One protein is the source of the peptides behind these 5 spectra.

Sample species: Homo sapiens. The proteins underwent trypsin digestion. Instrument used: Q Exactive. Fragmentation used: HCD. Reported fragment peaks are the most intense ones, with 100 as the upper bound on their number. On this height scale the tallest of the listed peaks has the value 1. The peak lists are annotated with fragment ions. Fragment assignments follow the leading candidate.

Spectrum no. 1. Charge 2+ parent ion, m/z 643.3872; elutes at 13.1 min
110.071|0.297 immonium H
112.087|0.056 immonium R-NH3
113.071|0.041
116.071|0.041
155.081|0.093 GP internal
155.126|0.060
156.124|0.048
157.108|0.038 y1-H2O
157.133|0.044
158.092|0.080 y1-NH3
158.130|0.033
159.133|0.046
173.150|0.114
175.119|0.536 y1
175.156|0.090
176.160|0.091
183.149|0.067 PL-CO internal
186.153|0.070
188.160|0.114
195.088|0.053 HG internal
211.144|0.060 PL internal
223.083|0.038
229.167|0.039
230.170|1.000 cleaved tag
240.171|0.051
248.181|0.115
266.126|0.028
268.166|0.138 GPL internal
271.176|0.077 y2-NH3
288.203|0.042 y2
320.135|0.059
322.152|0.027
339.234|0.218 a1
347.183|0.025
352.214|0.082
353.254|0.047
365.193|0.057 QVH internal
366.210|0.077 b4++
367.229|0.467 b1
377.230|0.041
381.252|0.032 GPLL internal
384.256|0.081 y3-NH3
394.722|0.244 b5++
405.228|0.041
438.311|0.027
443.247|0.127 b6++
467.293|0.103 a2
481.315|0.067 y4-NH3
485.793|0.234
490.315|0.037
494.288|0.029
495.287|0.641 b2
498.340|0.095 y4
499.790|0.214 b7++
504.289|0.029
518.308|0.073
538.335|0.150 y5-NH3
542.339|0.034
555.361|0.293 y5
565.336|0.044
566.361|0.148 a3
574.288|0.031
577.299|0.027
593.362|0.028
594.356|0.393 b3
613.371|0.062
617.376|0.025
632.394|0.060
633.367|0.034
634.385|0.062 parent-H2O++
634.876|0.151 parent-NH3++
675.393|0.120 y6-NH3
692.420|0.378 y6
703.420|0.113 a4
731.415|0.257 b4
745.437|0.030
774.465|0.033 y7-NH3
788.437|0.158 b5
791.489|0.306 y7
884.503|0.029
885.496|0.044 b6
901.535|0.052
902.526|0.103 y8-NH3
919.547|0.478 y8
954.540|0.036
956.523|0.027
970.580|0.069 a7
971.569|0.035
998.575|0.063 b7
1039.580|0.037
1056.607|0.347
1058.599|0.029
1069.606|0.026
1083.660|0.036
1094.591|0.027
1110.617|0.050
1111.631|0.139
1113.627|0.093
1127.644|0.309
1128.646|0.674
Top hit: [+229.1629]-HQVHGPLLR
Estimated probability: 99%

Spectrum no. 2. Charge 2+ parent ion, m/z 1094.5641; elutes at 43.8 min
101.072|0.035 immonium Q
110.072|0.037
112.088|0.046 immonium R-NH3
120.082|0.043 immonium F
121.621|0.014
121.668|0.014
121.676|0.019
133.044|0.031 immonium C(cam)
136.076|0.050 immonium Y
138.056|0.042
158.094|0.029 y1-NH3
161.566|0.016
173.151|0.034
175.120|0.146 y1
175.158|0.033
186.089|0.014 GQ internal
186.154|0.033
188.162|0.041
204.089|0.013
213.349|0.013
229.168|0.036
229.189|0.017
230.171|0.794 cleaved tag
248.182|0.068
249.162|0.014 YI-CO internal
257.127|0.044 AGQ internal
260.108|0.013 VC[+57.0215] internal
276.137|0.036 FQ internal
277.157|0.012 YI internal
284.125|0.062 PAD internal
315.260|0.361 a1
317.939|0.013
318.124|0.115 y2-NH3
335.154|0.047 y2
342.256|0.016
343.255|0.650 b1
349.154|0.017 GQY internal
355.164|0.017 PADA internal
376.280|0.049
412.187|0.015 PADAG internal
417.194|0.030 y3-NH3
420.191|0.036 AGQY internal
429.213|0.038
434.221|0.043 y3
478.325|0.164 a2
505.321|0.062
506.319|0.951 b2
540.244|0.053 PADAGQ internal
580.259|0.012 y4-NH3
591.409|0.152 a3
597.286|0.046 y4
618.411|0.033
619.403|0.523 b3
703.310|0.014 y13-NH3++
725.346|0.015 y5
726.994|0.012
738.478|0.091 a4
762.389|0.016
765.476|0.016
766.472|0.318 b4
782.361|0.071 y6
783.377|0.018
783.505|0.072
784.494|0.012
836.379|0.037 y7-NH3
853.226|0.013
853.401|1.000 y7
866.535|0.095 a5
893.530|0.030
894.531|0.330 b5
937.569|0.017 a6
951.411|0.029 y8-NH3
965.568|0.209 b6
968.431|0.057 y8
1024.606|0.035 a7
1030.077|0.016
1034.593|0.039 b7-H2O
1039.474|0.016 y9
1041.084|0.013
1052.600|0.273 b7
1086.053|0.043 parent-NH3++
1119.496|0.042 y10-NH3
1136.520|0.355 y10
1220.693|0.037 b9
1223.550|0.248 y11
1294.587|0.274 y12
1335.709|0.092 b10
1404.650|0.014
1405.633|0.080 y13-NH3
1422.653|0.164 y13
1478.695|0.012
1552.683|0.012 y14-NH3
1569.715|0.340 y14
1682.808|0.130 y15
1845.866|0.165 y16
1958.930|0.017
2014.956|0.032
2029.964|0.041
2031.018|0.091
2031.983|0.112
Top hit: [+229.1629]-LYIFQASPADAGQYVC[+57.0215]R
Estimated probability: 99%

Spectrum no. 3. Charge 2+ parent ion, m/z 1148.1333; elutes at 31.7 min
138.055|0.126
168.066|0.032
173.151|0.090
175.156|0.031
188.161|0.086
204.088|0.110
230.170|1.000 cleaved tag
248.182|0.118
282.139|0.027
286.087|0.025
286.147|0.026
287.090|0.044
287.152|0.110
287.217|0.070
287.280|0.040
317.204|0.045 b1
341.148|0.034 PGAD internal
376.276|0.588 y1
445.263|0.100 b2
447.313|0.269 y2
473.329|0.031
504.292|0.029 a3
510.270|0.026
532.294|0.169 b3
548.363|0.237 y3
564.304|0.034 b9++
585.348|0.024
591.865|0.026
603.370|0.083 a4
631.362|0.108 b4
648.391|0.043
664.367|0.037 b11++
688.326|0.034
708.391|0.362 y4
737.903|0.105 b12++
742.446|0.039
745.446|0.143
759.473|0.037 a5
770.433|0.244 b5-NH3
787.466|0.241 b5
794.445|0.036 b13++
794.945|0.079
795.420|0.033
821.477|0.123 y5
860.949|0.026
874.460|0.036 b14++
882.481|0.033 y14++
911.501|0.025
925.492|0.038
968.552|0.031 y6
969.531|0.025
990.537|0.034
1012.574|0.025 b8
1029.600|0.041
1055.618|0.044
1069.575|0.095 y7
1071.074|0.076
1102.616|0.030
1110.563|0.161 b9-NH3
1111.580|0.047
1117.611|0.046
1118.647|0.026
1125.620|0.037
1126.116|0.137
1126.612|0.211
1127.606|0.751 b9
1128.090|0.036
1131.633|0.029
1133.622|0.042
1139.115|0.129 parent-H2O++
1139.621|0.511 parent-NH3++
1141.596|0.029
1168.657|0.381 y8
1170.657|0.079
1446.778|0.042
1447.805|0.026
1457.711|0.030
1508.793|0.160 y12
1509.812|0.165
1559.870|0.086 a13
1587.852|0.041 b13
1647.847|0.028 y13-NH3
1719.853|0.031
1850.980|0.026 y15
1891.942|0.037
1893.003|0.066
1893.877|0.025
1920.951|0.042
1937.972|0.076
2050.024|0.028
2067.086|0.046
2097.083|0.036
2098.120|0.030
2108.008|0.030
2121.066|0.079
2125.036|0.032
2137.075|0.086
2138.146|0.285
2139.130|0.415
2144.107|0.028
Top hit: [+229.1629]-SQSVRPGADVTFIC[+57.0215]TAK[+229.1629]
Estimated probability: 99%

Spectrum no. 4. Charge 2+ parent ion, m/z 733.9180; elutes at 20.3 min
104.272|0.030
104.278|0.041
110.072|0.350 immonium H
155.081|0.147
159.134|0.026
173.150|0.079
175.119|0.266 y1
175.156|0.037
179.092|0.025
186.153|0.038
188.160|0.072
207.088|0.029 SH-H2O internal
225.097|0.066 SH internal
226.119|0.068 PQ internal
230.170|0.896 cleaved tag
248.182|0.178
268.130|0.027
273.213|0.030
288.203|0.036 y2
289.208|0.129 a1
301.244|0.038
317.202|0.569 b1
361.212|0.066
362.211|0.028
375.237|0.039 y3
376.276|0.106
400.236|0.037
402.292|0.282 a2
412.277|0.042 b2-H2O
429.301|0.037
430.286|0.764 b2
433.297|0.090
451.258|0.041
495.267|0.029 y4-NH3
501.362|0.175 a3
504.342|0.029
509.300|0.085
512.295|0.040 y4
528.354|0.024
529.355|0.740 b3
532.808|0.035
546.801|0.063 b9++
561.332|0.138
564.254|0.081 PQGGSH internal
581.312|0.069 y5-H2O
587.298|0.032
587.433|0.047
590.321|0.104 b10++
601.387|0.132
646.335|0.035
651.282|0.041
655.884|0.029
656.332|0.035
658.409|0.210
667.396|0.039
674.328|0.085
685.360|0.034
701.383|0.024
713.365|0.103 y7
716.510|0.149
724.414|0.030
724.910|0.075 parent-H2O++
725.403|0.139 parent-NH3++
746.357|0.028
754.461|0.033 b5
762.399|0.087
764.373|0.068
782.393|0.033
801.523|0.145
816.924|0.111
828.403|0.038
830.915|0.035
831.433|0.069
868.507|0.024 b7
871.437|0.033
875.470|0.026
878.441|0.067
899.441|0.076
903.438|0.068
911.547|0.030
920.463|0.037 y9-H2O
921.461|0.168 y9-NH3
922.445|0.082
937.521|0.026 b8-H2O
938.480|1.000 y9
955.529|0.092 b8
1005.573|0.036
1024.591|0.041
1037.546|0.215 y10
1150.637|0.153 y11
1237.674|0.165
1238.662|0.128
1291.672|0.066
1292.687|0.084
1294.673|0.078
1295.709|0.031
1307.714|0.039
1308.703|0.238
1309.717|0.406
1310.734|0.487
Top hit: [+229.1629]-SIVPQGGSHSLR
Estimated probability: 99%

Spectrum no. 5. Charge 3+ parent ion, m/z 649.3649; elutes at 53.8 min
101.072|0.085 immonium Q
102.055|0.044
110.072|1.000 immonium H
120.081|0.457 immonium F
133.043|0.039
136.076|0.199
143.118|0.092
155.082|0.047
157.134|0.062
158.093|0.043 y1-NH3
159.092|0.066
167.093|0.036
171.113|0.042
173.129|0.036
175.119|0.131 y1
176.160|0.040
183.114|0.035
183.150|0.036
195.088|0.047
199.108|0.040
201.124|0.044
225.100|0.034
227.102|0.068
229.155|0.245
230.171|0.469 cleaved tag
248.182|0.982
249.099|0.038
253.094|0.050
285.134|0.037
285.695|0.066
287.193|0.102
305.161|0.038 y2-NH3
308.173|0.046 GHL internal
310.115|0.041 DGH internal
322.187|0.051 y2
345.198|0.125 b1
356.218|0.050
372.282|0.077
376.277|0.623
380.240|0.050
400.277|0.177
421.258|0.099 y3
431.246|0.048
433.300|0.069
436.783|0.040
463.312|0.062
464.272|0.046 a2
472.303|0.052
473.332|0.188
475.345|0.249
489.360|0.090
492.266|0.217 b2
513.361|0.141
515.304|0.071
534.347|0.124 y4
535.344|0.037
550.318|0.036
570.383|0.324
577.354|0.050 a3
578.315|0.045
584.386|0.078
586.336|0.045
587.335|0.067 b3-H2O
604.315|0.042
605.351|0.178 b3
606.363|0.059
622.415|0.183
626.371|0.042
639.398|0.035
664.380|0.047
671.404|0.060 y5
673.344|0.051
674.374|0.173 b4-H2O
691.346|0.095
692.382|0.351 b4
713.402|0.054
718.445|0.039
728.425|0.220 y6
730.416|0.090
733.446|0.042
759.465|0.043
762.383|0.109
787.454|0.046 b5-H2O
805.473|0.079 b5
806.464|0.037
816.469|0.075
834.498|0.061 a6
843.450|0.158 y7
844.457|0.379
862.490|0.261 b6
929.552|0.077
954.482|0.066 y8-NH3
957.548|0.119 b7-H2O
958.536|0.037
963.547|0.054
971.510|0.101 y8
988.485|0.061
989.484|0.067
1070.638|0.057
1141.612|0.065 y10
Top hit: [+229.1629]-DFISLGLQDGHLVFR
Estimated probability: 99%

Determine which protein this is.
Basement membrane-specific heparan sulfate proteoglycan core protein (HSPG2, P98160).